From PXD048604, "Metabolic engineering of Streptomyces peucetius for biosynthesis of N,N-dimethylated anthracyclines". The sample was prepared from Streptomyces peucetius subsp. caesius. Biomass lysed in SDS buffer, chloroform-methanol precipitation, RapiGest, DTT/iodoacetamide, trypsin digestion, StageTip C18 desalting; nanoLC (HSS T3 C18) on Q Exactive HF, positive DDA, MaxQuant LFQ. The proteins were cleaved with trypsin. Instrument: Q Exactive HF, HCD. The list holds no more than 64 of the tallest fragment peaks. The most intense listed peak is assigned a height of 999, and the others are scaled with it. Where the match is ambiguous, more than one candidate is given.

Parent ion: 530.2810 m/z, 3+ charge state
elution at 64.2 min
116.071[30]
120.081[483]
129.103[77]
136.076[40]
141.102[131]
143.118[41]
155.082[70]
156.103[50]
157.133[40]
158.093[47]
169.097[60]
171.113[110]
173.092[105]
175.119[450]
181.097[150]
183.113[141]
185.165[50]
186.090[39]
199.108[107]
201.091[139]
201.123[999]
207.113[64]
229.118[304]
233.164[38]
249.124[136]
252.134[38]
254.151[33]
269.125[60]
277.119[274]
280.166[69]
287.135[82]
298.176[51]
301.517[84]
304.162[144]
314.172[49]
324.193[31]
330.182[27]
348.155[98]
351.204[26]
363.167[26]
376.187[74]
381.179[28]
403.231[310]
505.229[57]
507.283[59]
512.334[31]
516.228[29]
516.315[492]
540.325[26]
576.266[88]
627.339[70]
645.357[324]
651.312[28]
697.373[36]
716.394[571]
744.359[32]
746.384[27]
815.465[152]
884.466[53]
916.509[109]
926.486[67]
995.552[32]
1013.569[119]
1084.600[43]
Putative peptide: DLFEAPTVAELVER (confident)
PTMs: none; Elemental formula: C71H113N17O24; Theoretical neutral mass: 1587.8144 Da; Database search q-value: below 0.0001; Taxon: Streptomyces peucetius; Residues the ladder does not order: D1-L2
Fragment assignments: imm(F) 120.08, internal-AP-CO 141.10, internal-VA-CO 143.12, y_1-NH3 158.09, internal-AP 169.10, internal-VA 171.11, y_1 175.12, internal-PT-H2O 181.10, internal-PT 199.11, a_2 201.12, b_2 229.12, internal-FE-CO 249.12, internal-FE 277.12, internal-PTV-H2O 280.17, y_2-NH3 287.14, internal-PTV 298.18, y_2 304.16, internal-AEL 314.17, internal-FEA 348.16, b_3 376.19, y_3 403.23, b_4 505.23, y_9++ 507.28, y_4 516.32, b_5 576.27, y_5 645.36, y_6 716.39, y_7 815.47, y_8 916.51, y_9-H2O 995.55, y_9 1013.57, y_10 1084.60